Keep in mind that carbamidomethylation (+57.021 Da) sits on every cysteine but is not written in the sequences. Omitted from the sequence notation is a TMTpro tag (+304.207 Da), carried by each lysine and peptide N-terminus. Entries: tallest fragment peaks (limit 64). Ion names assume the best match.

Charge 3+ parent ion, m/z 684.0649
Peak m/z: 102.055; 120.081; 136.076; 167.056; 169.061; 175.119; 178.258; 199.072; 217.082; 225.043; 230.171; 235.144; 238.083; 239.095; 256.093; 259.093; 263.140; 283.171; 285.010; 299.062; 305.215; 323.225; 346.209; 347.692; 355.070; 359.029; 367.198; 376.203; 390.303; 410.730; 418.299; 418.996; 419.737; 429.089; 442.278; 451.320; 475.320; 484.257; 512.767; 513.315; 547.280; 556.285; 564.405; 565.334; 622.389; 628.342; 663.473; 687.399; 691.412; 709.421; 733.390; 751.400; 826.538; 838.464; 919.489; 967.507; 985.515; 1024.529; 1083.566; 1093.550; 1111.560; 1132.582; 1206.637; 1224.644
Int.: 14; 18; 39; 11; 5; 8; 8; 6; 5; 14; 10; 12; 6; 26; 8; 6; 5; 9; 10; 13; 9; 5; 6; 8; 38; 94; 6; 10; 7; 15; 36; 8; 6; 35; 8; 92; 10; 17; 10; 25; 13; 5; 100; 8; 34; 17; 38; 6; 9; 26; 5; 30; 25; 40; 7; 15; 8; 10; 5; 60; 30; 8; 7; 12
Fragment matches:
* 451.32 = y1 +K
* 564.41 = y2 +L
* 663.47 = y3 +V
* 826.54 = y4 +Y
* 418.30 = b1 +L
* 475.32 = b2 +G
* 622.39 = b3 +F
* 709.42 = b4 +S
* 838.46 = b5 +E
* 967.51 = b6 +E
* 1024.53 = b7 +G
* 1111.56 = b8 +S
* 1224.64 = b9 +L
* 691.41 = b4-18
* 1093.55 = b8-18
* 1206.64 = b9-18
* 390.30 = a1
* 1083.57 = a8
* 199.07 = internal SE-18
* 217.08 = internal SE
* 235.14 = internal YV-28
* 259.09 = internal EE
* 263.14 = internal YV
* 102.06 = immonium E
* 120.08 = immonium F
* 136.08 = immonium Y
* 305.22 = whole tag
Call: LGFSEEGSLYVLK
Certainty: 0.99
Other contenders: nothing close
PTMs: only the fixed ones; Share of listed intensity explained: 56%; Bond coverage: 12 of 12; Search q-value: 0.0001; Taxon: Mus musculus; Observed mass: 2049.173 Da

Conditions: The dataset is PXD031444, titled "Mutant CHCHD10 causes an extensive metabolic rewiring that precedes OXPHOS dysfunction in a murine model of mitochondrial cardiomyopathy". Sample from Mus musculus. Experimental condition: material: heart. Proteins were cut into peptides with trypsin. Spectra were acquired by HCD fragmentation; the instrument was Orbitrap Fusion Lumos.